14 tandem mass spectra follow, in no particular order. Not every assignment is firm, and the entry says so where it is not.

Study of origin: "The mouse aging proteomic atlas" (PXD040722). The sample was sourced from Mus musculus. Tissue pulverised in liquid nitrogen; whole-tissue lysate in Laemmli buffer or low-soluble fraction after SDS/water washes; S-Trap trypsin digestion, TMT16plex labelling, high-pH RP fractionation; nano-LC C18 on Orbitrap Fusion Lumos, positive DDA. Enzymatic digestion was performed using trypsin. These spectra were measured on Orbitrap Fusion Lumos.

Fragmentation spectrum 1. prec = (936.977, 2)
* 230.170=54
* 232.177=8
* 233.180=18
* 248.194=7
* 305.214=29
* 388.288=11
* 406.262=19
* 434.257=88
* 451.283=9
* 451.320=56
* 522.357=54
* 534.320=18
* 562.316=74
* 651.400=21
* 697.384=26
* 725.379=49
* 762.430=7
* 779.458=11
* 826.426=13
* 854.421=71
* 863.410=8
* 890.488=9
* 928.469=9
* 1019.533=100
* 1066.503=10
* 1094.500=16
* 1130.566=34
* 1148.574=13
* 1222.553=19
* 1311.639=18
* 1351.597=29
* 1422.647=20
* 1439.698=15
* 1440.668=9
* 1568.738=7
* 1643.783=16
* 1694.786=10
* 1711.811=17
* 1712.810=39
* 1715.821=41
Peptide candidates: {"(+304.21)-EQYEEE(-18.01)QEAK(+304.21)": 0.60, "(+304.21)-EQYEE(-18.01)EQEAK(+304.21)": 0.25}
Peak assignments (best match):
whole tag: 305.214
a1: 406.262
b1: 434.257
y1: 451.320
y2: 522.357
a2: 534.320
b2: 562.316
y3: 651.400
a3: 697.384
b3: 725.379
y4-NH3: 762.430
y4: 779.458
a4: 826.426
b4: 854.421
y5: 890.488
precursor-NH3²⁺: 928.469
y6: 1019.533
a6: 1066.503
b6: 1094.500
y7-H2O: 1130.566
y7: 1148.574
b7: 1222.553
y8: 1311.639
b8: 1351.597
b9: 1422.647
y9: 1439.698

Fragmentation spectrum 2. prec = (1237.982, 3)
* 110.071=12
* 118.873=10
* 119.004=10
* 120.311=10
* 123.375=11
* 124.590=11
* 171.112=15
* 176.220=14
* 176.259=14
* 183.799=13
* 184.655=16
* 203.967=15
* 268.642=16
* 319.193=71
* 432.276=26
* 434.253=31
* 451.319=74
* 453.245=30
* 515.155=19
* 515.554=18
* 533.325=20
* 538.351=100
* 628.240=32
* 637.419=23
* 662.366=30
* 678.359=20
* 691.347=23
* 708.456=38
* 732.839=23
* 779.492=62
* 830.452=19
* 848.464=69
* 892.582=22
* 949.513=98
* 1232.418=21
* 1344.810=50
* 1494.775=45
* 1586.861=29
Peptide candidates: {"[+304.2071]-EVESVTPEHC[+45.9877]IFASN[+0.9840]TSALPINQIAAVSK[+304.2071] with an M+1 precursor": 0.85, "another sequence or form": 0.15}
Protein match: Trifunctional enzyme subunit alpha, mitochondrial (Hadha, Q8BMS1); Species: Mus musculus
Peak assignments:
imm(H): 110.071
int AV: 171.112
b1: 434.253
y1: 451.319
int PINQ: 453.245
b2: 533.325
y2: 538.351
y3: 637.419
b3: 662.366
y4: 708.456
y5: 779.492
b5-H2O: 830.452
b5: 848.464
y6: 892.582
b6: 949.513
y10: 1344.810

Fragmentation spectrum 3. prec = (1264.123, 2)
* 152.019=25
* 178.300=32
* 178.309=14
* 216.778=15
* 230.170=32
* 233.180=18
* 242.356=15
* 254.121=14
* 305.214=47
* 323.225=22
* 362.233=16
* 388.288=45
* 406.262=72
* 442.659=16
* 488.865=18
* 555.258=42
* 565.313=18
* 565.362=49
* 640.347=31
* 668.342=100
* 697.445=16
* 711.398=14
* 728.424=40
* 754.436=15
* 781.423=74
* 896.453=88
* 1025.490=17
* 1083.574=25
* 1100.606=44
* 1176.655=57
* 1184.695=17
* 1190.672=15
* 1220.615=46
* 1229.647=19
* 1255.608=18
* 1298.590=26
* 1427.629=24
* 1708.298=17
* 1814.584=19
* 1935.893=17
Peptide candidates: {"[+304.2071]-TC[+45.9877]LLN[+0.9840]ETGDEPFQYK[+304.2071]N": 0.90}
Peak assignments:
whole tag: 305.214
b1: 406.262
b2: 555.258
y2: 565.362
a3: 640.347
b3: 668.342
y3-NH3: 711.398
y3: 728.424
b4: 781.423
b5: 896.453
b6: 1025.490
y6-NH3: 1083.574
y6: 1100.606
y7: 1229.647
precursor-NH3²⁺: 1255.608
b9: 1298.590
b10: 1427.629

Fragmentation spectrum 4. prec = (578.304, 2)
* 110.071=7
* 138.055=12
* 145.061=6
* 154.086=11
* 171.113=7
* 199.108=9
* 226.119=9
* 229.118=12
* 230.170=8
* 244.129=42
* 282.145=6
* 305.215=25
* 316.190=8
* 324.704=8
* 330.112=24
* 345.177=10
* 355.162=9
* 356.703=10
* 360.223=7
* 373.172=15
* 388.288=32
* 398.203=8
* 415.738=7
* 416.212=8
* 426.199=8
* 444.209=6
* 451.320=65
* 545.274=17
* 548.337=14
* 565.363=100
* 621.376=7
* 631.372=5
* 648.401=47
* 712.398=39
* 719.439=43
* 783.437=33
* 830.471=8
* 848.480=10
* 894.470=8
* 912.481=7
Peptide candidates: {"SGVEAM(+15.99)NK(+304.21)": 0.99}
Elemental formula: C41[13C]7H83N11[15N]2O17S; Intensity explained: 72%; Bond coverage: 6 of 7; Protein match: 2,4-dienoyl-CoA reductase [(3E)-enoyl-CoA-producing], mitochondrial (Decr1, Q9CQ62); Species: Mus musculus
Peak assignments:
b2: 145.061
b3-H2O: 226.119
int VE: 229.118
b3: 244.129
whole tag: 305.215
a4: 345.177
b4-H2O: 355.162
b4: 373.172
a5: 416.212
b5-H2O: 426.199
b5: 444.209
y1: 451.320
y2-NH3: 548.337
y2: 565.363
y3-CH4SO: 648.401
y3: 712.398
y4-CH4SO: 719.439
y4: 783.437
y5-CH4SO: 848.480
y5-H2O: 894.470
y5: 912.481

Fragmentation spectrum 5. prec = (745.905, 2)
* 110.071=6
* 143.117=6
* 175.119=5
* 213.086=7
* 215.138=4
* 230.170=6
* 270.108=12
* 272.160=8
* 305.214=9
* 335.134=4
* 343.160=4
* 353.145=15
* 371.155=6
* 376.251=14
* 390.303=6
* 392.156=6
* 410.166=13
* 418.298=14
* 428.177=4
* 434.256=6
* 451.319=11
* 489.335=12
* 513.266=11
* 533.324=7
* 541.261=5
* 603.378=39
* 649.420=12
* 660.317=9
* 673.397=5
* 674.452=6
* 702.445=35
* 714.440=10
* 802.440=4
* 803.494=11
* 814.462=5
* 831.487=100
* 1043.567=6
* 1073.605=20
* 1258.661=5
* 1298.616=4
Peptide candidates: {"(+304.21)-ALNVEPDGTGLT": 0.99}
Elemental formula: C58[13C]7H108N14[15N]2O23; Intensity explained: 64%; Bond coverage: 7 of 11; Protein match: Peroxiredoxin-5, mitochondrial (Prdx5, P99029); Species: Mus musculus
Peak assignments:
int PD: 213.086
y2-H2O: 215.138
int PDG: 270.108
y3-H2O: 272.160
whole tag: 305.214
int NVE: 343.160
int PDGT: 371.155
b1: 376.251
int PDGTG: 428.177
b2: 489.335
int PDGTGL: 541.261
b3: 603.378
y7: 660.317
a4: 674.452
b4: 702.445
a5: 803.494
b5-NH3: 814.462
b5: 831.487
b7: 1043.567
b10: 1258.661

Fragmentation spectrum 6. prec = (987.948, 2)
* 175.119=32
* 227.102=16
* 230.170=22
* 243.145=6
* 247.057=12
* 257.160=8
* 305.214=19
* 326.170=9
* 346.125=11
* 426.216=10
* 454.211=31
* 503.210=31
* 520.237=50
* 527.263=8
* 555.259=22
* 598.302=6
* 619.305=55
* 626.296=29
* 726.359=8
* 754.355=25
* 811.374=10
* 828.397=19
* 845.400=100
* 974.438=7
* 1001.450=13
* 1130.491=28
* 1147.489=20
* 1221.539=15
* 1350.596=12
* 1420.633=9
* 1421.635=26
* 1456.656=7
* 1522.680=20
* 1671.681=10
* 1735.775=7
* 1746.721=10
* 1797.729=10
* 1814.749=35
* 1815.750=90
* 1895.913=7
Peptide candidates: {"[+304.2071]-C[+45.9877]TAQGW[+3.9949]EPEVPC[+45.9877]VR": 0.40, "another sequence or form": 0.60}
Peak assignments:
y1: 175.119
int EP: 227.102
int PC[+45.9877]: 247.057
y2-NH3: 257.160
whole tag: 305.214
int PEV: 326.170
int VPC[+45.9877]: 346.125
a1: 426.216
b1: 454.211
y4-NH3: 503.210
y4: 520.237
a2: 527.263
b2: 555.259
a3: 598.302
y5: 619.305
b3: 626.296
a4: 726.359
b4: 754.355
b5: 811.374
y7: 845.400
y8: 974.438
b6: 1001.450
b7: 1130.491
y9-NH3: 1147.489
y10: 1221.539
y12: 1420.633

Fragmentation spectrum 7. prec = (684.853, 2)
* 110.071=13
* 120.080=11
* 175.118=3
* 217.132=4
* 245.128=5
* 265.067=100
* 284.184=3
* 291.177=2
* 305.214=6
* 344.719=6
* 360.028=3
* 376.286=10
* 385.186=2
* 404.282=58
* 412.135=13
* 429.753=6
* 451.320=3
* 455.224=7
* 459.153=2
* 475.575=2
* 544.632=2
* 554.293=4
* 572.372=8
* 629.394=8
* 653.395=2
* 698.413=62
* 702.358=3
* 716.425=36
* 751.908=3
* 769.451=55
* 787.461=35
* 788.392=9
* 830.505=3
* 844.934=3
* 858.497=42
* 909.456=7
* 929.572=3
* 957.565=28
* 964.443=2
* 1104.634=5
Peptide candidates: {"[+304.2071]-VPAGSAAVFPC[+45.9877]": 0.90}
Protein match: Basement membrane-specific heparan sulfate proteoglycan core protein (Hspg2, Q05793); Species: Mus musculus
Peak assignments:
imm(F): 120.080
int FP-CO: 217.132
int FP: 245.128
y2: 265.067
whole tag: 305.214
a1: 376.286
b1: 404.282
y3: 412.135
int PAGSAA: 455.224
b3: 572.372
b4: 629.394
b5-H2O: 698.413
b5: 716.425
b6-H2O: 769.451
b6: 787.461
a7: 830.505
b7: 858.497
a8: 929.572
b8: 957.565
b9: 1104.634

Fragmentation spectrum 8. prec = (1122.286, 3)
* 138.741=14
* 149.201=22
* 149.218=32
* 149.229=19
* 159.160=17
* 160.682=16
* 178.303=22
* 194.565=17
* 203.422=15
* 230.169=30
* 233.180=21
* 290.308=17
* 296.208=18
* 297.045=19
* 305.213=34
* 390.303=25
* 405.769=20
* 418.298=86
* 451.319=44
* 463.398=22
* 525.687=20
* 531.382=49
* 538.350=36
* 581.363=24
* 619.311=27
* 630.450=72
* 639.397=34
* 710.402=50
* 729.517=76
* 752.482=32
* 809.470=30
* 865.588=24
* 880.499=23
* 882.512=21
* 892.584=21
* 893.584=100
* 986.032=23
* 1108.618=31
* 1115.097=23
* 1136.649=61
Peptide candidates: {"(+304.21)-LYEVAIDGK(+304.21)EEDLGSPTGELTSK(+304.21) with an M+1 precursor": 0.99}
Elemental formula: C130[13C]21H246N28[15N]6O50; Intensity explained: 41%; Bond coverage: 12 of 22; Protein match: Nonsense-mediated mRNA decay factor SMG8 (Smg8, Q8VE18); Species: Mus musculus
Peak assignments:
whole tag: 305.213
a1: 390.303
b1: 418.298
y1: 451.319
y2: 538.350
b2: 581.363
y3: 639.397
b3: 710.402
y4: 752.482
b4: 809.470
b5: 880.499
b12²⁺: 986.032
b7: 1108.618
y8: 1136.649

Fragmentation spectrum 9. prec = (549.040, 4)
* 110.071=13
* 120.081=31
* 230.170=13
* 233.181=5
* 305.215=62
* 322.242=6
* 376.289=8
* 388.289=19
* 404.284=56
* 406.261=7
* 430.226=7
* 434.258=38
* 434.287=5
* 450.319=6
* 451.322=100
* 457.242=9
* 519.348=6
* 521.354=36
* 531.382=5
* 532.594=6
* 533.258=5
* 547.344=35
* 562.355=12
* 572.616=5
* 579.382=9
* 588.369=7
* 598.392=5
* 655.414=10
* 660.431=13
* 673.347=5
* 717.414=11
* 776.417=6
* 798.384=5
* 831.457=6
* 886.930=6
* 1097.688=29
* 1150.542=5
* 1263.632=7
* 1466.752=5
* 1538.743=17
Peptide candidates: {"(+304.21)-VPSENVLGEVGDGFK(+304.21) with a calcium ion in place of two protons (+37.947 Da) (unlocalised)": 0.90}
Protein match: Very long-chain specific acyl-CoA dehydrogenase, mitochondrial (Acadvl, P50544); Species: Mus musculus
Peak assignments:
imm(F): 120.081
whole tag: 305.215
a1: 376.289
b1: 404.284
y1: 451.322
b3: 588.369
y2: 598.392
y3: 655.414
b4: 717.414
b5: 831.457
y14-NH3²⁺: 886.930
y8: 1150.542
y9: 1263.632
b12: 1538.743

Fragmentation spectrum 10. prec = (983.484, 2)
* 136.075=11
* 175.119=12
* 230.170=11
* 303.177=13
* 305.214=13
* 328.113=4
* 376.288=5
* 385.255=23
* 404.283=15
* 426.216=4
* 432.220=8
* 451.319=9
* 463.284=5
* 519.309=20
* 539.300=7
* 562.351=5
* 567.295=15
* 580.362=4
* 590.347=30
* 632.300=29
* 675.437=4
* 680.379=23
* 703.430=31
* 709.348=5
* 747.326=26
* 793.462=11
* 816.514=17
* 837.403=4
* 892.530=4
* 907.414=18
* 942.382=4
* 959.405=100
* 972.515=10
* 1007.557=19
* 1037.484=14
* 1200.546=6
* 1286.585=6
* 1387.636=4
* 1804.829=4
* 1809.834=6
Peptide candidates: {"[+304.2071]-C[+45.9877]ILLVDPDDAEEQR": 0.90}
Protein match: Probable D-lactate dehydrogenase, mitochondrial (Ldhd, Q7TNG8); Species: Mus musculus
Peak assignments:
y1: 175.119
y2: 303.177
whole tag: 305.214
int DPD: 328.113
a1: 426.216
y3: 432.220
a2: 539.300
b2: 567.295
y5: 632.300
b3: 680.379
y6: 747.326
b4: 793.462
b5: 892.530
y8-NH3: 942.382
y8: 959.405
b6: 1007.557
y11: 1286.585

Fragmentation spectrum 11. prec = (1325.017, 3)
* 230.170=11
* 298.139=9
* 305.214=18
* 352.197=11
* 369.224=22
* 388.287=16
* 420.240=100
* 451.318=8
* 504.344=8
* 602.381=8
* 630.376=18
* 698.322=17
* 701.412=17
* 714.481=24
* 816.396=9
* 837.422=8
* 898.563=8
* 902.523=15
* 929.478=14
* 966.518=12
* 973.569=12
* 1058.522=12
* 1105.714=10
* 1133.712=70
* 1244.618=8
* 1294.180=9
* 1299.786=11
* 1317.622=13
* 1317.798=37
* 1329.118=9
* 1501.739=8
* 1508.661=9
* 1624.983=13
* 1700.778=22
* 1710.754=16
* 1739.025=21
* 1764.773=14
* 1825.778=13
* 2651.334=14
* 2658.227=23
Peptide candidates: {"[+304.2071]-DPIAK[+304.2071]PSPPINPEAIDTTC[+45.9877]NSVELTW[+31.9898]QPPR": 0.40, "another sequence or form": 0.60}
Peak assignments:
int PEA: 298.139
whole tag: 305.214
y3-NH3: 352.197
y3: 369.224
b1: 420.240
int AK[+304.2071]: 504.344
a3: 602.381
b3: 630.376
y5-NH3: 698.322
b4: 701.412
int PIAK[+304.2071]: 714.481
y6: 816.396
int PIAK[+304.2071]PS: 898.563
y7: 929.478
y8: 1058.522
a5: 1105.714
b5: 1133.712
y10: 1244.618
b7-H2O: 1299.786
b7: 1317.798
b10: 1624.983
b11: 1739.025

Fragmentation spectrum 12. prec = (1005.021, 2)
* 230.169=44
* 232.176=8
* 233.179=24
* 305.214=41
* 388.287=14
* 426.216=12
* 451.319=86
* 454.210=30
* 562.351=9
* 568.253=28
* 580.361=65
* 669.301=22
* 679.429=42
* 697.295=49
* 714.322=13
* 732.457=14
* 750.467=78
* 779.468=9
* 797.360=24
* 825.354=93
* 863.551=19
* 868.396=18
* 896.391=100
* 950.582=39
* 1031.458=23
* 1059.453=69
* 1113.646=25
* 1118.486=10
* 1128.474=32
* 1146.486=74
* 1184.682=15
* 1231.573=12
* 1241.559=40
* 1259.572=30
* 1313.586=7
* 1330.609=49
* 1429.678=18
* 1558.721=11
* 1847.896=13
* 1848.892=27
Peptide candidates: {"[+304.2071]-C[+45.9877]NEQAYSIAVEK[+304.2071]": 0.90}
Protein match: NADH dehydrogenase [ubiquinone] iron-sulfur protein 2, mitochondrial (Ndufs2, Q91WD5); Species: Mus musculus
Peak assignments:
whole tag: 305.214
a1: 426.216
y1: 451.319
b1: 454.210
y2-H2O: 562.351
b2: 568.253
y2: 580.361
a3: 669.301
y3: 679.429
b3: 697.295
y4-H2O: 732.457
y4: 750.467
a4: 797.360
b4: 825.354
y5: 863.551
a5: 868.396
b5: 896.391
y6: 950.582
a6: 1031.458
b6: 1059.453
y7: 1113.646
a7: 1118.486
b7-H2O: 1128.474
b7: 1146.486
y8: 1184.682
a8: 1231.573
b8-H2O: 1241.559
b8: 1259.572
b9-NH3: 1313.586
b9: 1330.609
b10: 1429.678
b11: 1558.721

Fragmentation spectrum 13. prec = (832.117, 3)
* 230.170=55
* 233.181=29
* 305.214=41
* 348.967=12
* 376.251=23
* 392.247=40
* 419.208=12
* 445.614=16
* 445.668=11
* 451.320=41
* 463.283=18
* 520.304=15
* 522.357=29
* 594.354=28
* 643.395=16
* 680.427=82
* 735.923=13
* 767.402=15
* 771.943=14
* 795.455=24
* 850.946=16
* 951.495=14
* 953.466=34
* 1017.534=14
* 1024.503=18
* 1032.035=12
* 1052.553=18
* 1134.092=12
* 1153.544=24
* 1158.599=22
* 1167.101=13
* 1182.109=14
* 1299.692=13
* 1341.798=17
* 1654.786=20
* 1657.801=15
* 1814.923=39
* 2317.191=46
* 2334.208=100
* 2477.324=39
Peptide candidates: {"(+304.21)-SAGGW(+3.99)GEAEGGK(+304.21)DGTAK(+304.21)": 0.90}
Elemental formula: C88[13C]21H175N23[15N]6O36; Intensity explained: 44%; Bond coverage: 11 of 16; Protein match: Ryanodine receptor 1 (Ryr1, E9PZQ0); Species: Mus musculus
Peak assignments:
whole tag: 305.214
b1: 392.247
y1: 451.320
b2: 463.283
b3: 520.304
y2: 522.357
y4: 680.427
y9²⁺: 735.923
b5: 767.402
y5: 795.455
b7: 953.466
b8: 1024.503
b9: 1153.544
y8: 1341.798
b13: 1814.923

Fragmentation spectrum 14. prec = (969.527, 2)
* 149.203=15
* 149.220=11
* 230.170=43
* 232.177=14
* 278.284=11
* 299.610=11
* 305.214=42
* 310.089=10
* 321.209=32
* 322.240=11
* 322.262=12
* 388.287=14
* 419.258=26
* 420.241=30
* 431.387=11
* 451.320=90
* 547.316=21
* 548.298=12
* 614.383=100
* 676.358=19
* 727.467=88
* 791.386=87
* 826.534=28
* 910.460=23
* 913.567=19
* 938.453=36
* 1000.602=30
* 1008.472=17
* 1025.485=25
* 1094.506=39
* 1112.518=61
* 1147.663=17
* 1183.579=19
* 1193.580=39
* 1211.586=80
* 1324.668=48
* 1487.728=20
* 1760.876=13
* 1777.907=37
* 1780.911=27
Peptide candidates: {"(+304.21)-NQEN(+0.98)FSSVLYK(+304.21)": 0.98}
Elemental formula: C75[13C]14H138N16[15N]4O27; Intensity explained: 73%; Bond coverage: 10 of 10; Protein match: Nebulin (Neb, A0A571BF58); Species: Mus musculus
Peak assignments:
whole tag: 305.214
b1: 419.258
y1: 451.320
b2: 547.316
y2: 614.383
b3: 676.358
y3: 727.467
b4: 791.386
y4: 826.534
a5: 910.460
y5: 913.567
b5: 938.453
y6: 1000.602
b6: 1025.485
b7-H2O: 1094.506
b7: 1112.518
y7: 1147.663
b8-H2O: 1193.580
b8: 1211.586
b9: 1324.668
b10: 1487.728